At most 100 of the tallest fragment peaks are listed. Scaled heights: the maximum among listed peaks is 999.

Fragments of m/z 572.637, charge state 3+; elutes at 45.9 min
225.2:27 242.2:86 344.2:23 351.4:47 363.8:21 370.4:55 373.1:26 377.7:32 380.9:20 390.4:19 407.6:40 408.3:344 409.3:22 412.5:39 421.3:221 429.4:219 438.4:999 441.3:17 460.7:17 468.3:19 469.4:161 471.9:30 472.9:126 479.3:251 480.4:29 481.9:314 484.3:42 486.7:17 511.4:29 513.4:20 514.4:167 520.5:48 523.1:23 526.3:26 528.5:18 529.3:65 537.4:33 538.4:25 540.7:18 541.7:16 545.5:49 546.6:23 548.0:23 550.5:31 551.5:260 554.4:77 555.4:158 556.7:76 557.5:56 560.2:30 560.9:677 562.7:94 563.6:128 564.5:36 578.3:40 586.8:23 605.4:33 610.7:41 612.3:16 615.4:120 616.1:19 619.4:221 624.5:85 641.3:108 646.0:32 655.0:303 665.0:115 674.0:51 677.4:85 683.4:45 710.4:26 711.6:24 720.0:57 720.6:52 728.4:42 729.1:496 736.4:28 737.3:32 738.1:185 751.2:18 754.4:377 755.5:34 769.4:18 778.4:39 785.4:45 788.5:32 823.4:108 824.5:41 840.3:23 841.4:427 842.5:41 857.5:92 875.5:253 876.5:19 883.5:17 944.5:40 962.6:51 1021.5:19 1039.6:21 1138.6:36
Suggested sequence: IQQVGDISPTVVAGGM(ox)K
Confidence in the match: secure, 99%
Modified residues: oxidation on M16
Intensity explained: 73%
Bonds covered: 13 of 16
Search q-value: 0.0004
Organism: Bacteroides thetaiotaomicron
Observed mass: 1714.889 Da
Identified fragments:
mz,ion
438.4,y9++
560.9,b11-H2O++
729.1,y15-H2O++
841.4,b8
754.4,b7
408.3,y4
481.9,y10++
655.0,b13++
875.5,y9
479.3,y5
421.3,b8++
619.4,b12++
429.4,y9-H2O++
738.1,y15++
469.4,b4
472.9,y10-H2O++
615.4,y13-H2O++
665.0,y14-H2O++
641.3,b6
823.4,b8-H2O
857.5,y9-H2O
242.2,b2
677.4,y7
624.5,y13++
370.4,b3
962.6,y10
674.0,y14++
351.4,y3
824.5,b8-H2O M+1
842.5,b8 M+1
578.3,y6
778.4,y8
1138.6,b11
755.5,b7 M+1
480.4,y5 M+1
736.4,b7-H2O
526.3,b5
409.3,y4 M+1
1039.6,b10
876.5,y9 M+1

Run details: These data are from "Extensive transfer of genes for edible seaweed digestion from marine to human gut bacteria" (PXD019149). The sample analysed here came from Bacteroides thetaiotaomicron. Sample conditions: strain: 3731. The peptides result from digestion with trypsin. The spectra come from LTQ Orbitrap Classic, and fragmentation was by CID. Fragment tolerance: 0.5 m/z.